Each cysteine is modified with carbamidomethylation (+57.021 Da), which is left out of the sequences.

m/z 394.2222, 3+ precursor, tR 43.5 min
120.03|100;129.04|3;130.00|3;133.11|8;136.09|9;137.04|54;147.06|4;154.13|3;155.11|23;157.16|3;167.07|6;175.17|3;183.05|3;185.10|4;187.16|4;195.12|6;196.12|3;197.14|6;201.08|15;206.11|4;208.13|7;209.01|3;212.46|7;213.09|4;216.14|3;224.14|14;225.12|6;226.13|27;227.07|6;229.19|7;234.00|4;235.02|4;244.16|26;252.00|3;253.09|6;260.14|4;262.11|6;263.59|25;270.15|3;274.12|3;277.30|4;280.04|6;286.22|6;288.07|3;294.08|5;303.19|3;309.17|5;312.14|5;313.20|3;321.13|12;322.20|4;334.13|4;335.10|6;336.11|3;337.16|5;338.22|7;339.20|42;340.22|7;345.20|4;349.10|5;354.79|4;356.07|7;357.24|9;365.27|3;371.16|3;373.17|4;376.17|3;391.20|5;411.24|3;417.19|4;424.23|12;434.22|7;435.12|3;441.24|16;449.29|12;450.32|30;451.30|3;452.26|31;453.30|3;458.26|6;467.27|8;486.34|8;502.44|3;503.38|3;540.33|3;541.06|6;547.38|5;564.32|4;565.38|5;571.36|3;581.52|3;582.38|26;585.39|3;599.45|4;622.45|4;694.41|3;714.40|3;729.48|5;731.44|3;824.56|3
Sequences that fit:
1. SK(+8)DIFDQLAK(+8), probability 99%
PTMs: a heavy SILAC label on K2 and a heavy SILAC label on K10
Elemental formula: C40[13C]12H85N9[15N]4O17
Calculated monoisotopic mass: 1179.6470 Da
Error: -1.9 ppm
Share of listed intensity explained: 48%
Cleavages seen: 6 of 9
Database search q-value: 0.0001
Observed mass: 1179.645 Da
Order taken from the database: S1-K2, D3-I4, Q7-L8
Fragment ions: 155.11 [y1], 226.13 [y2], 467.27 [y4], 582.38 [y5], 729.48 [y6], 224.14 [b2], 452.26 [b4], 714.40 [b6], 137.04 [y1-H2O], 449.29 [y4-H2O], 450.32 [y4-NH3], 424.23 [a4], 321.13 [b3-H2O or y3-H2O], 339.20 [y3 or b3], 120.03 [imm(F)], 451.30 [y4-NH3 isotope], 453.30 [b4 isotope]

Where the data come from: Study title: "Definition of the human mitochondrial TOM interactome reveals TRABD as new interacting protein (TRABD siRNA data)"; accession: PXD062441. Sample origin: Homo sapiens. The proteins underwent trypsin digestion. Peptides were fragmented with HCD and the spectra were recorded on Orbitrap Ascend. Expect fragment mass errors of up to 0.5 m/z.